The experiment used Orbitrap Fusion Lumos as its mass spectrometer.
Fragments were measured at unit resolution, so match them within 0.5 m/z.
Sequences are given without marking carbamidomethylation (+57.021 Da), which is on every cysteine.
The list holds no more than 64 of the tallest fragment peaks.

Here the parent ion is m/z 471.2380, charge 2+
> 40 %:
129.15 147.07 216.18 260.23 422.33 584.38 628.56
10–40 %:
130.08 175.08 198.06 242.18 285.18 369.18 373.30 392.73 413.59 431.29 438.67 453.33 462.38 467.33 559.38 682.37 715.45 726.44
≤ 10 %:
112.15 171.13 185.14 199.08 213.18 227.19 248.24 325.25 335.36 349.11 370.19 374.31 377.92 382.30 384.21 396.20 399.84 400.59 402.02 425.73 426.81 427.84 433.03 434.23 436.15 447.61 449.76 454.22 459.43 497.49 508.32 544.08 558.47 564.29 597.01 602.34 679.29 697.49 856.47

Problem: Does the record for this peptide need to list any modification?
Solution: Yes, the peptide carries phosphorylation on S4.

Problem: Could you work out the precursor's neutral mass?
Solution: It comes to 940.461 Da, via (m/z − 1.00728) × 2.

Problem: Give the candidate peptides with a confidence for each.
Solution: KSES[Phospho]GLLK [strong]

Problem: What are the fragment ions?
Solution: 147.07 = y1, 260.23 = y2, 373.30 = y3, 726.44 = y6, 216.18 = b2, 285.18 = b5++, 682.37 = b6, 129.15 = y1-H2O, 242.18 = y2-H2O, 715.45 = y7-H3PO4, 198.06 = b2-H2O, 584.38 = b6-H3PO4, 697.49 = b7-H3PO4, 422.33 = prec-H3PO4++, 462.38 = prec-H2O++